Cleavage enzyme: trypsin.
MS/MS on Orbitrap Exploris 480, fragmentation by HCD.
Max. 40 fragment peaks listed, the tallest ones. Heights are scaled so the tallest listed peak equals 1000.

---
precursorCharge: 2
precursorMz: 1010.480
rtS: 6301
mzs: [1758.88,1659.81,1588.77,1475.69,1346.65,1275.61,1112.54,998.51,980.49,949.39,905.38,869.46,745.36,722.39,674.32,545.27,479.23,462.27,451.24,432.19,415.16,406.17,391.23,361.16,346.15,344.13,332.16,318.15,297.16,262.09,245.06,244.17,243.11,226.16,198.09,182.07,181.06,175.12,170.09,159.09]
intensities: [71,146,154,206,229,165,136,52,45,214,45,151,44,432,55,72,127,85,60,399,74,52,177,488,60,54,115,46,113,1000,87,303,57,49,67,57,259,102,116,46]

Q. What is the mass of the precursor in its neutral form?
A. Mass (neutral) 2018.945 Da, computed as (m/z − 1.00728) × 2.

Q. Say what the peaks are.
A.
- b2, 262.09
- b3, 361.16
- y6, 722.39
- b4, 432.19
- y2, 244.17
- y11, 1346.65
- y12, 1475.69
- y3, 391.23
- y10, 1275.61
- y13, 1588.77
- y7, 869.46
- y14, 1659.81
- y9, 1112.54
- internal FPYA, 479.23
- internal PYA, 332.16
- b3-CH4SO, 297.16
- b2-NH3, 245.06
- y4, 462.27
- b4-NH3, 415.16
- b5, 545.27
- y15, 1758.88
- b2-CH4SO, 198.09
- b6, 674.32
- b3-NH3, 344.13
- y8, 998.51
- y2-H2O, 226.16
- internal M(ox)VA, 318.15
- y8-H2O, 980.49
- b7, 745.36

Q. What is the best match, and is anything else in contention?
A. NM(ox)VALEAYNEFPYAFPK
Confidence in the match: 99%
Other candidates: none found

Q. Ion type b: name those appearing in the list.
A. b2, b3, b4, b5, b6 and b7.